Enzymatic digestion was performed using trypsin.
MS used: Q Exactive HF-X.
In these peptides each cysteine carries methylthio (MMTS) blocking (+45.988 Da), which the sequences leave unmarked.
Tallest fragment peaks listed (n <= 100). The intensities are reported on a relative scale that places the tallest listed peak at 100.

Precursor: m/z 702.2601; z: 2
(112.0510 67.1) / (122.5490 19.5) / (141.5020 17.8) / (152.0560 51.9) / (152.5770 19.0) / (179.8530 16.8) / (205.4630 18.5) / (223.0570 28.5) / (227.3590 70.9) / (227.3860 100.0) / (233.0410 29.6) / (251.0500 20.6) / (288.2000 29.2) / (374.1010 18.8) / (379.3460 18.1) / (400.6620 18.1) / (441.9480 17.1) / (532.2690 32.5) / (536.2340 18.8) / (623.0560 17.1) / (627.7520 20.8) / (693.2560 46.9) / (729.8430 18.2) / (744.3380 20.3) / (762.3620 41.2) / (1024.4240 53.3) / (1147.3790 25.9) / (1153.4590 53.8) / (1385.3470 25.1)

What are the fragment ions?
288.2000 -> y2 +LR; 532.2690 -> y4 +DE; 762.3620 -> y6 +TE; 1024.4240 -> y8 +DM(ox); 1153.4590 -> y9 +E; 627.7520 -> y10^2 +T; 251.0500 -> b2 +CT; 744.3380 -> y6-18; 233.0410 -> b2-18; 223.0570 -> a2; 693.2560 -> prec-18^2

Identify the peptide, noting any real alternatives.
CTEDM(ox)TEDELR
Match probability: 99%

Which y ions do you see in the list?
y2, y4, y6, y8, y9 and y10.

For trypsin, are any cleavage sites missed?
Zero missed sites.

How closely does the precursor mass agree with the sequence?
By calculation the m/z is 702.2598, which means an error of +0.4 ppm.